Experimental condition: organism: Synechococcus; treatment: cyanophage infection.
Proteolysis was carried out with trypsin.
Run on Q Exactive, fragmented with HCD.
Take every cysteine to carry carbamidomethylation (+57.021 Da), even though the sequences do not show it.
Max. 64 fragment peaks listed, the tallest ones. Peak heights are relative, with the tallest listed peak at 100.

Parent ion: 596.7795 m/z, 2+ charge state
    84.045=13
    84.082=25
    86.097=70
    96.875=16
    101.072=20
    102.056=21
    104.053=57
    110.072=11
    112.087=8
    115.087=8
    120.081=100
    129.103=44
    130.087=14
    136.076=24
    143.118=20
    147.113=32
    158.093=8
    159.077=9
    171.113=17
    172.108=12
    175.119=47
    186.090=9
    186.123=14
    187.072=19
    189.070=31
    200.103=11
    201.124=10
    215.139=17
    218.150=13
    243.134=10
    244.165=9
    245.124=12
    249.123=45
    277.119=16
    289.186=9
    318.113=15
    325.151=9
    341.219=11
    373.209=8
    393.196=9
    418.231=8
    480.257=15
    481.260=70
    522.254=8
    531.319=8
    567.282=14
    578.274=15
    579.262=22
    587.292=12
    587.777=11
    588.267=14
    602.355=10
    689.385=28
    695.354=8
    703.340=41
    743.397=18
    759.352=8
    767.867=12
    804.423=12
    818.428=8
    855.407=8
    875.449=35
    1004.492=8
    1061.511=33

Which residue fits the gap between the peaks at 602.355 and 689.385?
The distance between the peaks is 87.030, which fits the residue mass of serine (S), 87.032.

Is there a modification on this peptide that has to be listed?
No modifications to list.

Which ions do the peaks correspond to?
147.113 y1+ +K, 218.150 y2+ +A, 289.186 y3+ +A, 418.231 y4+ +E, 531.319 y5+ +L, 602.355 y6+ +A, 689.385 y7+ +S, 818.428 y8+ +E, 875.449 y9+ +G, 1004.492 y10+ +E, 1061.511 y11+ +G, 189.070 b2+ +MG, 318.113 b3+ +E, 129.103 y1-H2O+, 130.087 y1-NH3+, 201.124 y2-NH3+, 522.254 y11-H2O++, 587.777 prec-H2O++, 588.267 prec-NH3++, 84.045 Imm-E-H2O, 84.082 Imm-K-NH3, 86.097 Imm-L/I, 102.056 Imm-E, 104.053 Imm-M

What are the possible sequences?
MGEGESALEAAK
Confidence in the match: 0.99

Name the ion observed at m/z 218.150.
The annotation at m/z 218.150 is y2+, which stands for the last 2 residues (AK), charge 1+.